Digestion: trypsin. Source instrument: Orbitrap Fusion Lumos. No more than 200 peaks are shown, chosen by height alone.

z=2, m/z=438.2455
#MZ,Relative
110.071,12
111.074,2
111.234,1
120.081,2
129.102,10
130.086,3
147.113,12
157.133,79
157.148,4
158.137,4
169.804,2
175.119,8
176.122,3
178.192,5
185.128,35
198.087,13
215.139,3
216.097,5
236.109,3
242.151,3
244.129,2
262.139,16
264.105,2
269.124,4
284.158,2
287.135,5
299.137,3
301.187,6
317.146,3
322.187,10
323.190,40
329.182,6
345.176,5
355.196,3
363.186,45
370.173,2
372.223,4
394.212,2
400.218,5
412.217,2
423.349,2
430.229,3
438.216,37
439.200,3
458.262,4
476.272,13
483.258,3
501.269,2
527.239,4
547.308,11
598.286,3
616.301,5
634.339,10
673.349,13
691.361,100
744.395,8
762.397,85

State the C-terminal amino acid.
Lysine, i.e. K.

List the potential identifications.
LAGSALTDK
Confidence: almost certain
Competing matches: -

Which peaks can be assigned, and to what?
ion	m/z
y1-H2O	129.10
y1-NH3	130.09
y1	147.11
a2	157.13
a2 iso1	158.14
b2	185.13
internal AGS-H2O	198.09
internal LT	215.14
internal AGS	216.10
b3	242.15
y2-H2O	244.13
y2	262.14
internal AGSA	287.14
a4	301.19
b4	329.18
y3-H2O	345.18
y3	363.19
a5	372.22
b5	400.22
y4-H2O	458.26
y4	476.27
y5	547.31
y6	634.34
y7-H2O	673.35
y7	691.36
y8-H2O	744.40
y8	762.40

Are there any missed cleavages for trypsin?
There are none.

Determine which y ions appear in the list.
y1, y2, y3, y4, y5, y6, y7 and y8.

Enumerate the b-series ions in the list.
b2, b3, b4 and b5.

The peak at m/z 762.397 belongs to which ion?
The peak at m/z 762.397 is assigned to y8, which represents the last 8 residues (AGSALTDK), charge 1+.